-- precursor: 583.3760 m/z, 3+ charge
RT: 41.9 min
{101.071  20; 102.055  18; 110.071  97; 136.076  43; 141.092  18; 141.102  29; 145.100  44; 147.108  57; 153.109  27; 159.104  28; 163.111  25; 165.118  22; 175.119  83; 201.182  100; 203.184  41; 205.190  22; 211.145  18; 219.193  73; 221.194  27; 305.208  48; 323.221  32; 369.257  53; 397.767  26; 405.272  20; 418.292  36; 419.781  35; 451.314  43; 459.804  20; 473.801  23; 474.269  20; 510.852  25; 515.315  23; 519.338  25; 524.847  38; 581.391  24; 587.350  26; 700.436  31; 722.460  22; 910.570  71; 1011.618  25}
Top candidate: [iTRAQ8plex]-K[iTRAQ8plex]TPLILAVER [0.99]
Modifications: an iTRAQ 8-plex tag on the N-terminus and an iTRAQ 8-plex tag on K1; Molecular formula: C66[13C]14H142N20[15N]2O20; Theoretical neutral mass: 1747.1181 Da; Precursor error: -6.8 ppm; Matched intensity: 30%; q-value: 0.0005; Measured neutral mass: 1747.106 Da; Order taken from the database: P3-L4, A7-E9
Marked peaks:
immonium E: 102.055
y1: 175.119
b1²⁺: 369.257
b2²⁺: 419.781
b3-NH3²⁺: 459.804
y4: 474.269
b4²⁺: 524.847
b5²⁺: 581.391
y5: 587.350
y6: 700.436
y8: 910.570
y9: 1011.618

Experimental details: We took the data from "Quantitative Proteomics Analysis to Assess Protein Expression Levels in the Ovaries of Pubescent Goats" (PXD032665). The analysed material came from Capra hircus. Sample details: strain: Anhui white goat; material: ovary; itraq mix: prepubertal and pubertal ovaries. Proteins were digested with trypsin. Acquired on Q Exactive HF.